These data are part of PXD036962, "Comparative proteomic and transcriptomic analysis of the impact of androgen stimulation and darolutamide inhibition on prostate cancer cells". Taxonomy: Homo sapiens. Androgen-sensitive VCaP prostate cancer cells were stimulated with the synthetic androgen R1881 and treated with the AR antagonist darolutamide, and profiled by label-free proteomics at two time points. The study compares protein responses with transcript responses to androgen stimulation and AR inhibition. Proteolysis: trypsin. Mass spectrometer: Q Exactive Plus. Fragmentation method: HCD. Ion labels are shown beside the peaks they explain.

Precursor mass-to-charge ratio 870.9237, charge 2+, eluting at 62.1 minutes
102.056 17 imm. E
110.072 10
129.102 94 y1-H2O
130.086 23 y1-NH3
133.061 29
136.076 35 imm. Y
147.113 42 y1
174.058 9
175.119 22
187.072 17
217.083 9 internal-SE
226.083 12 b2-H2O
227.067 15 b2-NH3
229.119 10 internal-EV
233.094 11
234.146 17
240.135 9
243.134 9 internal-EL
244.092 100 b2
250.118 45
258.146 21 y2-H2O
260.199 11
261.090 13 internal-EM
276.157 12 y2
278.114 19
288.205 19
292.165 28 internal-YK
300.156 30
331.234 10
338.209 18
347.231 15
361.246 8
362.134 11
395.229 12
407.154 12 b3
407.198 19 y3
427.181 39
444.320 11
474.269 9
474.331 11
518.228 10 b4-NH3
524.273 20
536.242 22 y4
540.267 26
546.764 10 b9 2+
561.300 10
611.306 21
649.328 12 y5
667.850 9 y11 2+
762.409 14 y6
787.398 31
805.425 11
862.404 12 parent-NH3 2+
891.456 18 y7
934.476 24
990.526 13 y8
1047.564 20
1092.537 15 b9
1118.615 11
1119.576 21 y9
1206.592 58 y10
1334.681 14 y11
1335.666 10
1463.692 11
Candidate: DQYKSEVELLEMEK
Estimated confidence: 99%
Molecular formula: C75H121N17O28S
Matched intensity: 54%
Bonds covered: 12 of 13
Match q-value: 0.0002
From protein: MORC family CW-type zinc finger protein 3 (MORC3, Q14149)
Residues: 831-844
Neutral mass: 1739.833 Da
Order taken from the database: D1-Q2